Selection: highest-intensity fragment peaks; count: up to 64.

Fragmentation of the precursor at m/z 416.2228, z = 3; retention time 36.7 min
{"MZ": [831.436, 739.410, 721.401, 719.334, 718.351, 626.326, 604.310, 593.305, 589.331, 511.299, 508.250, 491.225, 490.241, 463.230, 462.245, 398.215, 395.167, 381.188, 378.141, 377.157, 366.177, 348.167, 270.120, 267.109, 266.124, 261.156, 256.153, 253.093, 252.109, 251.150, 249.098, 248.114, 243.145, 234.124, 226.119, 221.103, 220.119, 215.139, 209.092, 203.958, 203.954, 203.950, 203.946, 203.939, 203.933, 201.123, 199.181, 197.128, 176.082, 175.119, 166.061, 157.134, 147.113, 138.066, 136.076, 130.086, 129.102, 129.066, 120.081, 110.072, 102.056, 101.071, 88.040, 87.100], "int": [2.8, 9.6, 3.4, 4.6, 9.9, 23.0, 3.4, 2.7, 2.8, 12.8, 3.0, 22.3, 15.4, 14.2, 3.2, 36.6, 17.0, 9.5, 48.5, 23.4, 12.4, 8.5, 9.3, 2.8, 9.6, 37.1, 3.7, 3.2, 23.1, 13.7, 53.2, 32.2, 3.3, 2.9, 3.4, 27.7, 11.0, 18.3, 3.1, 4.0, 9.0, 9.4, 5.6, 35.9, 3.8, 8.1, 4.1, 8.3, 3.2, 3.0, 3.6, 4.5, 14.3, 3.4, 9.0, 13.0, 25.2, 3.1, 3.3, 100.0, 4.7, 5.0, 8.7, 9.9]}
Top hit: QHEILDLHNK
Posterior probability: 0.99
Elemental formula: C54H87N17O17
Intensity explained: 72%
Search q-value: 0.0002
Measured neutral mass: 1245.647 Da
Residues the ladder does not order: Q1-H2
Peak annotations:
mz,ion
88.04,D immonium
101.07,a1
102.06,E immonium
110.07,H immonium
129.10,y1-H2O
130.09,y1-NH3
147.11,y1
243.15,y2-H2O
248.11,b2-H2O
249.10,b2-NH3
251.15,int LH
252.11,int HN
256.15,y4++
261.16,y2
266.12,b2
267.11,int HE
366.18,int DLH
377.16,b3-H2O
378.14,b3-NH3
381.19,y3-NH3
395.17,b3
398.22,y3
490.24,b4-H2O
491.23,b4-NH3
508.25,b4
511.30,y4
604.31,b5-NH3
626.33,y5
718.35,b6-H2O
719.33,b6-NH3
721.40,y6-H2O
739.41,y6
831.44,b7-H2O

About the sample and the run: The peptides result from digestion with trypsin. MS/MS acquired on Q Exactive.